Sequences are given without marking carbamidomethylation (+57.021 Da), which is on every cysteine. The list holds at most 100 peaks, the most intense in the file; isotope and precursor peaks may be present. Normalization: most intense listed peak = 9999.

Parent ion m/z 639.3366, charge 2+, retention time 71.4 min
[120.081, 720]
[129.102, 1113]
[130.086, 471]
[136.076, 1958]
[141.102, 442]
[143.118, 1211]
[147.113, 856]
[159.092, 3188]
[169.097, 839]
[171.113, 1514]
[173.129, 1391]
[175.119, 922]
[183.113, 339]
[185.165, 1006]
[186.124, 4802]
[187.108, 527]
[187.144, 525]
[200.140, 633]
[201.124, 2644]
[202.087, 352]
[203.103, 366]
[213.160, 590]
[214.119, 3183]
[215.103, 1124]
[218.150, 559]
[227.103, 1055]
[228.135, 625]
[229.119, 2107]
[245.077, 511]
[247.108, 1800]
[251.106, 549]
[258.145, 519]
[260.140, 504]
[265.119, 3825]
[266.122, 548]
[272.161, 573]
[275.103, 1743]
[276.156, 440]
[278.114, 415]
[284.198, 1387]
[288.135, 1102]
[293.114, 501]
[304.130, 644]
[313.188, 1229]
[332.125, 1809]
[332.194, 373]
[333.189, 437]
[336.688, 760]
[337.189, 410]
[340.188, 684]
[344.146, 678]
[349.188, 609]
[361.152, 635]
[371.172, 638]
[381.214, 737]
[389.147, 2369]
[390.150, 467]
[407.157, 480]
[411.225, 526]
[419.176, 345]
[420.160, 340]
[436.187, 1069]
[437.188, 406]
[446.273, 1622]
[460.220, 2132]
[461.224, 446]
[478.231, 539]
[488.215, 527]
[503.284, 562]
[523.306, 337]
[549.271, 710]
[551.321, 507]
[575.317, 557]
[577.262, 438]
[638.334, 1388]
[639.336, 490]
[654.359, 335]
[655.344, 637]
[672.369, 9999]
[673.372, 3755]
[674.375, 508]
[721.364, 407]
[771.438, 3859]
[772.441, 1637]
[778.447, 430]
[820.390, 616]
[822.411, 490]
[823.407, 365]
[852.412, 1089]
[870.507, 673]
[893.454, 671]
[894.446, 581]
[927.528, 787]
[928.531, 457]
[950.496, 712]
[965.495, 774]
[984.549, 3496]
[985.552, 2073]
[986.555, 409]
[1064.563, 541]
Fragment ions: 147.11 (y1 +K), 276.16 (y2 +E), 503.28 (y4 +NI), 852.41 (y7 +GYE), 965.50 (y8 +L), 1064.56 (y9 +V), 214.12 (b2 +NV), 313.19 (b3 +V), 129.10 (y1-H2O), 130.09 (y1-NH3), 258.15 (y2-H2O), 186.12 (a2), 136.08 (imm(Y))
Call: NVVLGYENIEK 90%
Calculated mass: 1276.6663 Da; Mass error: -6.0 ppm; Explained intensity: 16%; Bond coverage: 6 of 10; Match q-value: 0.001; Protein match: Aldose 1-epimerase (HMPREF0397_1970, D5RFI5); Residues: 50-60; Taxon: Fusobacterium nucleatum; Measured neutral mass: 1276.659 Da
Another precursor seems to contribute: AVIVATGGFGANAK [z=2] - 171.11 (b2), 218.15 (y2), 284.20 (b3), 332.19 (y3), 721.36 (y8), 822.41 (y9), 893.45 (y10)

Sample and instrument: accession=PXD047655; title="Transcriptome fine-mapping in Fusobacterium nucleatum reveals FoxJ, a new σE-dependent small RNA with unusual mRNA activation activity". The specimen is from Fusobacterium nucleatum subsp. nucleatum ATCC 23726. The sample: strain: ATCC 23726; material: cells; genome: NZ_CP028109.1. Cleavage enzyme: trypsin. These are HCD spectra acquired on Orbitrap Fusion.